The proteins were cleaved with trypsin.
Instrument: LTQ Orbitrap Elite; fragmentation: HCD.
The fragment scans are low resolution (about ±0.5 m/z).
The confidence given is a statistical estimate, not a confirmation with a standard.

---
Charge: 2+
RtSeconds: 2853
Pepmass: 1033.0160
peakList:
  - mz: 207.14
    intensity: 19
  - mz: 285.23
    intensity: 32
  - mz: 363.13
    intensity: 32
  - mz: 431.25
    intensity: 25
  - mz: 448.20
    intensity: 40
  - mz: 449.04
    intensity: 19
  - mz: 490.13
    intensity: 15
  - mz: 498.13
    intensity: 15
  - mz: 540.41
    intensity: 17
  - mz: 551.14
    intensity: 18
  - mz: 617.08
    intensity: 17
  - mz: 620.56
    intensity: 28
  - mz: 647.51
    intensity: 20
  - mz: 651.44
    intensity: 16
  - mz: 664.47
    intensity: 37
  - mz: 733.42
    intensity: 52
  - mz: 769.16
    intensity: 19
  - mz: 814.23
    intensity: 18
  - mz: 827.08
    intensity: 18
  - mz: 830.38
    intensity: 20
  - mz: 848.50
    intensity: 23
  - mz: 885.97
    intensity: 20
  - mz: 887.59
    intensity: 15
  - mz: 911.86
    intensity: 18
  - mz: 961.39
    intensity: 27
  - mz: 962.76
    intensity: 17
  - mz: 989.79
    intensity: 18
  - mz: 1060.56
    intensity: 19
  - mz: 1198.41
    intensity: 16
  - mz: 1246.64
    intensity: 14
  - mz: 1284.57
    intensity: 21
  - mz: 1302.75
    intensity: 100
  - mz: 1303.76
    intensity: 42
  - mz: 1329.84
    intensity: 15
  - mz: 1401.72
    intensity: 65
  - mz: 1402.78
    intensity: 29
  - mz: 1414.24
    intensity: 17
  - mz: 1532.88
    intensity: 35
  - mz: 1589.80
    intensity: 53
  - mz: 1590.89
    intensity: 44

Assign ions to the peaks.
mz,ion
620.56,y5
733.42,y6 +L
848.50,y7 +D
961.39,y8 +I
1060.56,y9 +V
1302.75,y12 +GGQ
1401.72,y13 +V
1532.88,y14 +M
1589.80,y15 +G
887.59,y17++ +AL
363.13,b4
664.47,b7 +LGM
830.38,y7-H2O
1284.57,y12-H2O
207.14,a2
448.20,a5
1303.76,y12 M+1
1402.78,y13 M+1
1590.89,y15 M+1

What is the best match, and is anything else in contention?
1) YAGALGMVGGQVIDLQSEEK [99%]

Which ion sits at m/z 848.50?
Peak at m/z 848.50, assigned y7: the last 7 residues (DLQSEEK), charge 1+.

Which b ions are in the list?
b4 and b7.